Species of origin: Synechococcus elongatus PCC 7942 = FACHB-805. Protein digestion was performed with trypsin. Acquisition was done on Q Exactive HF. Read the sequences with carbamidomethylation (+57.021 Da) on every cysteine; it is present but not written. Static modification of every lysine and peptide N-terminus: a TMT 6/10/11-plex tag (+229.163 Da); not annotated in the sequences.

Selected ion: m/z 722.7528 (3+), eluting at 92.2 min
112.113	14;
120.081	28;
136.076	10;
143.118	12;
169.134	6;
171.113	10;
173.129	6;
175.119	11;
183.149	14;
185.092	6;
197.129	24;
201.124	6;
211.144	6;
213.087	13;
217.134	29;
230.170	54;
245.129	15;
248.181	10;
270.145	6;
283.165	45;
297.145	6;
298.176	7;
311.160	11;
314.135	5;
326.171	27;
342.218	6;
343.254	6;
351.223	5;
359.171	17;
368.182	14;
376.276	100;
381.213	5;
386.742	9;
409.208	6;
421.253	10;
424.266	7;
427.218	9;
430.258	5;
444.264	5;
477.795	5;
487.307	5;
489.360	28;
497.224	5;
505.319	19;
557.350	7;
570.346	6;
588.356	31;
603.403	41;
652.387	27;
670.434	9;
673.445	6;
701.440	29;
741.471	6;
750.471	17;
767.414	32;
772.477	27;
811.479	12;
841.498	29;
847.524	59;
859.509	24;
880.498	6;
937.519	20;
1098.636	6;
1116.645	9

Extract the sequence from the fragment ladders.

With m/z 722.7528 and charge 3+, the precursor has a neutral mass of 2165.237 Da.

In the y series, reading runs from the C-terminus and begins at water plus a proton (19.018):
y1 376.276: +357.258 = K(+229.16)
y2 505.319: +129.043 = E
y3 652.387: +147.068 = F
y4 767.414: +115.027 = D
y5 880.498: +113.084 = L/I
y6 937.519: +57.021 = G
Taking the last y ion from MH+ leaves 1228.72 = a gap, left open

b series | from N-terminus | start H+ (1.007):
b1 343.254: +342.247 = L/I with the terminal +229.16
b3 487.307: +144.053 = possibly G + S
b4 588.356: +101.049 = T
b5 701.440: +113.084 = L/I
b6 772.477: +71.037 = A
b7 859.509: +87.032 = S
b(n) 1116.645: +257.136 = possibly A + W, or R + T

Across the two ladders, b 1116.645 to the complement of y 937.519: 113.09 = L/I

Putting the steps together: L[144.053 Da]TLAS[257.136 Da]LGLDFEK. This is not a full sequence. Mass does not tell L from I, so L stands for either.

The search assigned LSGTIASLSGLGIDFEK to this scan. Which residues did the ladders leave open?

144.053 = SG (calculated 144.053)
257.136 = LSG (calculated 257.138)
The peptide's calculated mass is 2165.235 Da.

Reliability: firm
Annotated peaks: 376.28 (y1 +K) | 505.32 (y2 +E) | 652.39 (y3 +F) | 767.41 (y4 +D) | 880.50 (y5 +I) | 937.52 (y6 +G) | 343.25 (b1 +L) | 487.31 (b3 +SG) | 588.36 (b4 +T) | 701.44 (b5 +I) | 772.48 (b6 +A) | 859.51 (b7 +S) | 1116.65 (b10 +LSG) | 570.35 (b4-H2O) | 841.50 (b7-H2O) | 1098.64 (b10-H2O) | 673.45 (a5) | 120.08 (immonium F) | 230.17 (intact tag)